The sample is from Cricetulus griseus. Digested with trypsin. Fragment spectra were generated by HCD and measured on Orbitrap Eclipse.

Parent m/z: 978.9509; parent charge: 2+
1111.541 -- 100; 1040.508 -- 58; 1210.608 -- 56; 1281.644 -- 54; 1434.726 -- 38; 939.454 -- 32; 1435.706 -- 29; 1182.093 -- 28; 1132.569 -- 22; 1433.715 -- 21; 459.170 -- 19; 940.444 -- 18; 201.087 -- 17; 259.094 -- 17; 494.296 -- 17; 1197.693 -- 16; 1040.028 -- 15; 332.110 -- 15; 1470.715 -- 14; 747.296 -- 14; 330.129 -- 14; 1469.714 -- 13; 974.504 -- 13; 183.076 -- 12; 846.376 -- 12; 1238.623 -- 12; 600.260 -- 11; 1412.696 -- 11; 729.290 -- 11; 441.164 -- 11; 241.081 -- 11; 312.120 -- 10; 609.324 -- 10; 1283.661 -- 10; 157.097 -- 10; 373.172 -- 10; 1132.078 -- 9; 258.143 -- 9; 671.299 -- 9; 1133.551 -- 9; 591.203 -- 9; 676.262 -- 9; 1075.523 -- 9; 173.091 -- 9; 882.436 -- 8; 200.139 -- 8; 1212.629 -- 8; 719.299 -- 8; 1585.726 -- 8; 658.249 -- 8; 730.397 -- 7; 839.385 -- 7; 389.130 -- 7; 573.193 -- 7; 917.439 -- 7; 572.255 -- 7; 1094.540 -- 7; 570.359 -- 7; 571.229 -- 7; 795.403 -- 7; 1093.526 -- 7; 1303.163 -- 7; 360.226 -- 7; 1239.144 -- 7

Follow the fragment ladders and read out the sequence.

Precursor at m/z 978.9509 and 2+, hence neutral mass 1955.887 Da.

y series (read from the C-terminus; start 19.018, water plus a proton):
y? 494.296: +475.278 = an unread stretch
y? 609.324: +115.028 = D
y? 795.403: +186.079 = W
y? 882.436: +87.033 = S
y? 939.454: +57.018 = G
y? 1040.508: +101.054 = T
y? 1111.541: +71.033 = A
y? 1210.608: +99.067 = V
y? 1281.644: +71.036 = A
y? 1412.696: +131.052 = M
y? 1469.714: +57.018 = G
Whole peptide (MH+) minus the last y ion: 487.18 = an unread stretch

b ions: N-terminus first, starting mass one proton (1.007):
b? 157.097: +156.090 = a gap, perhaps R, or G + V
b? 258.143: +101.046 = T
b? 373.172: +115.029 = D
b? 676.262: +303.090 = an unread stretch
b? 747.296: +71.034 = A
b? 846.376: +99.080 = V

Between the cleavages of b 373.172 and y 1469.714, by the precursor mass: 115.02 = D

From these steps alone: [gap 156.090]TDDGMAVATGSWD[gap 475.278].

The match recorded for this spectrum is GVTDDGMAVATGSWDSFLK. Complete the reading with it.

GV accounts for the 156.090 gap (calc. 156.090).
SFLK accounts for the 475.278 gap (calc. 475.279).
Total: 1955.893 Da calculated, 1955.887 Da from the precursor.

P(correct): 99%
Marked peaks: 157.097 b(2); 173.091 int(AT); 258.143 b(3); 332.110 int(TDD); 373.172 b(4); 389.130 int(TDDG); 494.296 y(4); 609.324 y(5); 658.249 b(7)-18; 676.262 b(7); 719.299 a(8); 729.290 b(8)-18; 747.296 b(8); 795.403 y(6); 846.376 b(9); 882.436 y(7); 939.454 y(8); 1040.508 y(9); 1093.526 y(10)-18; 1111.541 y(10); 1210.608 y(11); 1281.644 y(12); 1412.696 y(13); 1469.714 y(14); 1470.715 y(14) 13C